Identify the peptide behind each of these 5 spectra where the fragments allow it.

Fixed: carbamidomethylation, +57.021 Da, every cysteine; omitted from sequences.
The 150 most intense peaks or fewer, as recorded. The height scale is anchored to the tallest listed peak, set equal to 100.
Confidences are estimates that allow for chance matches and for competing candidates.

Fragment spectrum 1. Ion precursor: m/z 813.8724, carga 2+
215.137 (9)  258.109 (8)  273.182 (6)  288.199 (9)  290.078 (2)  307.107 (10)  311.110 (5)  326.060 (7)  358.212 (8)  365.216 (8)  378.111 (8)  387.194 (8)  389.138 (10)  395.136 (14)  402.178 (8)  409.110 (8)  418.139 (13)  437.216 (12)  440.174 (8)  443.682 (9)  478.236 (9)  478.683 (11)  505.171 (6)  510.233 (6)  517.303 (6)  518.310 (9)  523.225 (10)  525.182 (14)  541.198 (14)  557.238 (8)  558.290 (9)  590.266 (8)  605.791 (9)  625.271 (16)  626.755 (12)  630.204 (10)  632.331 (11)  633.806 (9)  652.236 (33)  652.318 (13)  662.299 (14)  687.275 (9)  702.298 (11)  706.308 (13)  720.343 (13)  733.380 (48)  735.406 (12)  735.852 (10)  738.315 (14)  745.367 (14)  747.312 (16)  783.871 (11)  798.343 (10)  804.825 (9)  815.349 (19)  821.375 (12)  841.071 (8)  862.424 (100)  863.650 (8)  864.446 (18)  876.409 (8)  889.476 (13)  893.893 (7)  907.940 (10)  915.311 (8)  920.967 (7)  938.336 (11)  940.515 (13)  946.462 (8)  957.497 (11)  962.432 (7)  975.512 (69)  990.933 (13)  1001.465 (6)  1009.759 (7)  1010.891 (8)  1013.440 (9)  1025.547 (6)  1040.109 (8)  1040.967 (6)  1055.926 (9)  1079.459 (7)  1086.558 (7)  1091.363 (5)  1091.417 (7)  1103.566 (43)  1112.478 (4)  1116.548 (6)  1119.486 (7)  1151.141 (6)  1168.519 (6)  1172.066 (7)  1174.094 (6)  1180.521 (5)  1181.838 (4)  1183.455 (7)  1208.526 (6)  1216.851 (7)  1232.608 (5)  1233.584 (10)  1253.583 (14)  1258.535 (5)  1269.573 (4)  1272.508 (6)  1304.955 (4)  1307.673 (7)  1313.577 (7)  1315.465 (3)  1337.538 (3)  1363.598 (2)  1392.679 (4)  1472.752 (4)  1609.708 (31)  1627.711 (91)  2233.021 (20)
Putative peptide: FSCEQLETDLAASR
Certainty: high, 99%
Modified residues: only the fixed ones; Source protein: Golgb1 protein (Golgb1, B2RWW2); Position in protein: 2342-2355
Fragment ions: 387.194 y4-NH3 | 395.136 b3 | 418.139 int(CEQ) | 505.171 int(SCEQ) | 517.303 y5 | 632.331 y6 | 652.236 b5 | 733.380 y7 | 747.312 b6-H2O | 862.424 y8 | 957.497 y9-H2O | 975.512 y9 | 1103.566 y10 | 1232.608 y11

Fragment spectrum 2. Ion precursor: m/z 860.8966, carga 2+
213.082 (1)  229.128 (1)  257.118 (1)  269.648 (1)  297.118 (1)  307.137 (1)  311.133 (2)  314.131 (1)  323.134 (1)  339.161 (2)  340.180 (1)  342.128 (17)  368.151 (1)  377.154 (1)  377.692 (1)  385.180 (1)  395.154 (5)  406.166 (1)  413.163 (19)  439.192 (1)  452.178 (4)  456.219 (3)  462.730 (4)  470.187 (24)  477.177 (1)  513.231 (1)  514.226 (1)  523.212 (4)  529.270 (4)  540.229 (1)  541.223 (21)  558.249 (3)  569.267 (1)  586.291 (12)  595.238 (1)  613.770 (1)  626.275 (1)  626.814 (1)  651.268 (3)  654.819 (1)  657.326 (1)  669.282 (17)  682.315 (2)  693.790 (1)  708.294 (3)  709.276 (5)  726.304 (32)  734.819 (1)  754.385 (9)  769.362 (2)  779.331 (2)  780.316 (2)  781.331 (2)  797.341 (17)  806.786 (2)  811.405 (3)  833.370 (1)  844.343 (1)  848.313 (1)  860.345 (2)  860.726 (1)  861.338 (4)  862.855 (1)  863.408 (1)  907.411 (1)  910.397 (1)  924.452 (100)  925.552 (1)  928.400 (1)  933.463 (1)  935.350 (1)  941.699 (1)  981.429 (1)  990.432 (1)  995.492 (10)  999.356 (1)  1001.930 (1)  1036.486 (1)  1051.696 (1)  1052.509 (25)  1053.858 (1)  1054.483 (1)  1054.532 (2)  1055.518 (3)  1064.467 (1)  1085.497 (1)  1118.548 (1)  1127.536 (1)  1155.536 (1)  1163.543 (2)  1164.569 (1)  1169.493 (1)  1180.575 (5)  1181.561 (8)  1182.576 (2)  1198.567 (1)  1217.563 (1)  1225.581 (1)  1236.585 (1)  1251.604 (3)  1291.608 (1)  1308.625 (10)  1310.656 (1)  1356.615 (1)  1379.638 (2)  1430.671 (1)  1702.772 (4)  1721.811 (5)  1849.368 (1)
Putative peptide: ATCHREPDNNKNHK
Certainty: low, 60%
Lower-ranked matches: something else (low, 40%)
Fragment ions: 452.178 b4-H2O | 470.187 b4 | 541.223 b9²⁺ | 626.275 b5 | 754.385 y6 | 779.331 b13-NH3²⁺ | 1251.604 y10

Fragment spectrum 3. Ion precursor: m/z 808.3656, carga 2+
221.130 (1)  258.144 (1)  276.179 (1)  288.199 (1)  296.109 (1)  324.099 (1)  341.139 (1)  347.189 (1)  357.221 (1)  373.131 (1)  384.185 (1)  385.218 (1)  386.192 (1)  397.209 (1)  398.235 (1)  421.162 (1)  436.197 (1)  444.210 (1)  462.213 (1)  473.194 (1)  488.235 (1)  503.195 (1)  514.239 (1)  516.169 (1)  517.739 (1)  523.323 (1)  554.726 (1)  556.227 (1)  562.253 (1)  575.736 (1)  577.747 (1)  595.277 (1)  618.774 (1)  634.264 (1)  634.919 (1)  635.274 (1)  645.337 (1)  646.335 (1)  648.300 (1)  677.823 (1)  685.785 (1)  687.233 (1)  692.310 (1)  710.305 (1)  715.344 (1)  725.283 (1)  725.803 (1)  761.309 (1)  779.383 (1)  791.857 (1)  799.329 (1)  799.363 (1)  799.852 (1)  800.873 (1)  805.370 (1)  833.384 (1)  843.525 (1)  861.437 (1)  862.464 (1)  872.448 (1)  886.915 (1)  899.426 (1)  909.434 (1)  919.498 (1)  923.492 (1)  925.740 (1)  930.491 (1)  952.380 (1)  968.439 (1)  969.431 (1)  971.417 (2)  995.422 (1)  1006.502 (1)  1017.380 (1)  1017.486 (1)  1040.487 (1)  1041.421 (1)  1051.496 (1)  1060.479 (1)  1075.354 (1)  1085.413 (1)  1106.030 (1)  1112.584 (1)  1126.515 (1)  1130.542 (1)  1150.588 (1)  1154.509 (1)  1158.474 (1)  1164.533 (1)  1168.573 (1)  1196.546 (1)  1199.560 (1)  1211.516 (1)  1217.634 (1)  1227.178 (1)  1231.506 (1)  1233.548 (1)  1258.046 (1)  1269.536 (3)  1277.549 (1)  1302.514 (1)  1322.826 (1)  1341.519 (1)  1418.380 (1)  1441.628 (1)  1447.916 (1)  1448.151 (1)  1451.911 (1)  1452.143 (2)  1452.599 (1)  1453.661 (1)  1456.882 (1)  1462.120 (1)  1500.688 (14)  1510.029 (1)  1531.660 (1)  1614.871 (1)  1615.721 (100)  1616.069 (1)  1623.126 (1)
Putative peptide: DIRPYCYWDAEK
Certainty: fairly high, 90%
Modified residues: only the fixed ones; Source protein: Aspartate aminotransferase, cytoplasmic (Got1, P05201); Position in protein: 155-166
Fragment ions: 258.144 y2-H2O | 347.189 y3 | 357.221 a3 | 385.218 b3 | 444.210 y4-H2O | 462.213 y4 | 577.747 b8²⁺ | 635.274 b9²⁺ | 645.337 b5 | 648.300 y5 | 685.785 y10-NH3²⁺ | 799.363 parent-H2O²⁺ | 799.852 parent-NH3²⁺ | 805.370 b6 | 968.439 b7 | 1126.515 a8 | 1154.509 b8 | 1231.506 y9 | 1269.536 b9 | 1452.599 b11-NH3 | 1500.688 y11 | 1615.721 parent

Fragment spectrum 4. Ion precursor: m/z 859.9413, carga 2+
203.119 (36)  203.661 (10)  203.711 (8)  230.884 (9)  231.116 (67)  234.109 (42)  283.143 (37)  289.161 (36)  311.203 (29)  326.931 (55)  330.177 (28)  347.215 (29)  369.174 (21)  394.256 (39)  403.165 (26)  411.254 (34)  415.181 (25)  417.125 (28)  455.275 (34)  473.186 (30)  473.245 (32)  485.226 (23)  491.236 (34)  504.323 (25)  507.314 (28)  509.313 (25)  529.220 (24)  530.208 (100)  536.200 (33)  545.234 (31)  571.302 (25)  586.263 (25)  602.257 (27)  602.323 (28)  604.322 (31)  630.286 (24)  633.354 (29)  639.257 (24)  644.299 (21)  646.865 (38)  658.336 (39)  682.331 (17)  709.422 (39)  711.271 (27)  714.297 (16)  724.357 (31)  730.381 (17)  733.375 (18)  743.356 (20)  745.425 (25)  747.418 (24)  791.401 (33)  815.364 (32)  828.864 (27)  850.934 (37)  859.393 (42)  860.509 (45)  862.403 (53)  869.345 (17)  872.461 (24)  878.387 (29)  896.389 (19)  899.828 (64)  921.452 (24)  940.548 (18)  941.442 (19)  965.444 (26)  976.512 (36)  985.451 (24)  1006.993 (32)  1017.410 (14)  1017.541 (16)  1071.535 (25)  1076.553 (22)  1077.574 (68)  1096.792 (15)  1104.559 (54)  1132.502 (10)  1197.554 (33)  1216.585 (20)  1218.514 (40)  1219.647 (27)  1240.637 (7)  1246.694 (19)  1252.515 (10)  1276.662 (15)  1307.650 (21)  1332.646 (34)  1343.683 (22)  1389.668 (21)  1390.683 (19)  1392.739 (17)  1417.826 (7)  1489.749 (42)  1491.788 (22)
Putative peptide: VMVGDLEDINEMIIK
Certainty: high, 99%
Modified residues: none; Source protein: Dystrophin (Dmd, P11531); Position in protein: 2491-2505
Fragment ions: 203.119 a2 | 231.116 b2 | 504.323 y4 | 633.354 y5 | 658.336 y11-NH3²⁺ | 730.381 y6-NH3 | 747.418 y6 | 850.934 parent-H2O²⁺ | 1104.559 y9 | 1197.554 b11-H2O | 1332.646 y11 | 1389.668 y12 | 1390.683 y12 isotope

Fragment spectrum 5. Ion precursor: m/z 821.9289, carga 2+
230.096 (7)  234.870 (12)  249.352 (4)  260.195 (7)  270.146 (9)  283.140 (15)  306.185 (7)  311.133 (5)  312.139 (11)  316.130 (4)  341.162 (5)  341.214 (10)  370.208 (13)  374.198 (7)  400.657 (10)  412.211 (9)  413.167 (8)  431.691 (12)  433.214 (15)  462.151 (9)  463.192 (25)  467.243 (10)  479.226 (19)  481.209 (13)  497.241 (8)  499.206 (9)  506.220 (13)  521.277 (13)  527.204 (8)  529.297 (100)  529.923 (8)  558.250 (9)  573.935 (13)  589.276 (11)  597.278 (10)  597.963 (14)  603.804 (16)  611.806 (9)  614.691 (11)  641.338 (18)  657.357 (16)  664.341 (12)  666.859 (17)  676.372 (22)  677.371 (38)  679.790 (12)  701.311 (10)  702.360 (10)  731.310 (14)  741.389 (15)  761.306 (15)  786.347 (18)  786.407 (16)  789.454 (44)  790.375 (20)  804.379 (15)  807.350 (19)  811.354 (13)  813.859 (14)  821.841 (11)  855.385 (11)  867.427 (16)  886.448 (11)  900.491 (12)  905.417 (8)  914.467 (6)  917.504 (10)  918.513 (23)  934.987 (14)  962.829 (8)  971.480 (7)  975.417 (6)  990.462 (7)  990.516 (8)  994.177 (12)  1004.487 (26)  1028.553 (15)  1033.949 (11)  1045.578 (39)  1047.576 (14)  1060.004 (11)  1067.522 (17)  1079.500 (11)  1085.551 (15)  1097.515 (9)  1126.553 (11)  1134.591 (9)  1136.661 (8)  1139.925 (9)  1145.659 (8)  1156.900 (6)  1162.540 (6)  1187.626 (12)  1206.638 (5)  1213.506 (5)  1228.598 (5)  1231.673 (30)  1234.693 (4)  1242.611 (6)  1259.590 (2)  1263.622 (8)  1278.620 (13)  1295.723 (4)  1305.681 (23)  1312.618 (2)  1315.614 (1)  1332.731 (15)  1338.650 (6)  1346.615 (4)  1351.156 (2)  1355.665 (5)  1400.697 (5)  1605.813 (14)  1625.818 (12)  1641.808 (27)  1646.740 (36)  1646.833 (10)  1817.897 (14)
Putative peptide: FYTSVQQIFGPEVK
Certainty: high, 99%
Modified residues: none; Source protein: WD repeat-containing protein 64 (Wdr64, Q9D565); Position in protein: 56-69
Fragment ions: 283.140 a2 | 370.208 int(QQI) | 481.209 b4-H2O | 529.297 y5 | 666.859 y12²⁺ | 676.372 y6 | 789.454 y7 | 900.491 y8-NH3 | 917.504 y8 | 1028.553 y9-NH3 | 1045.578 y9 | 1097.515 b9-NH3 | 1231.673 y11 | 1332.731 y12

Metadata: The sample was taken from Mus musculus. Protease used: trypsin. MS/MS acquired on timsTOF Pro. Note that fragments of known charge are reported as if singly charged.